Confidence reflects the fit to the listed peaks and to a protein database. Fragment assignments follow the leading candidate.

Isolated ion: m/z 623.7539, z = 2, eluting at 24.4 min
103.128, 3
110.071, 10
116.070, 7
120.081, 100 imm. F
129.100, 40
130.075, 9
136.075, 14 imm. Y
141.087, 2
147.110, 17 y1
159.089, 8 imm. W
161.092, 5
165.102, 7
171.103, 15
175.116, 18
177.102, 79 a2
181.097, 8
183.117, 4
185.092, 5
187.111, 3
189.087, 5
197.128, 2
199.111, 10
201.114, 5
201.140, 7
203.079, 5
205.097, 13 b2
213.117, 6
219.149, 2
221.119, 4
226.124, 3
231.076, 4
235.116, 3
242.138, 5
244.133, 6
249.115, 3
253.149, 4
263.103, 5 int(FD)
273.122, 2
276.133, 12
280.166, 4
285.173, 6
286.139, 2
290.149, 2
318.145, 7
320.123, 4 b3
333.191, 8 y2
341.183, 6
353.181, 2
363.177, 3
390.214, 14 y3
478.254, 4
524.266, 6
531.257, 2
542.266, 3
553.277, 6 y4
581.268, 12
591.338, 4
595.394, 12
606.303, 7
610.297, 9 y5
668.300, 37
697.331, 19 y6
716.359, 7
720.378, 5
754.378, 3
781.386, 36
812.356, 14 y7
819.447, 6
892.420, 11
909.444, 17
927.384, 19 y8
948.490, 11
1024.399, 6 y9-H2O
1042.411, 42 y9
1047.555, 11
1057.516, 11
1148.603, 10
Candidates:
1) GFDDDSGYGWK 99%
Molecular formula: C56H71N13O20 | Theoretical neutral mass: 1245.4938 Da | Mass error: -0.5 ppm | Bond coverage: 9 of 10 | Precursor neutral mass: 1245.493 Da | Order not shown by the fragments: G1-F2
Probably mixed in: STFQLSGYADR (2+), giving b2 189.087, y5 581.268, y6 668.300, y7 781.386, y8 909.444

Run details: Protein digestion was performed with trypsin.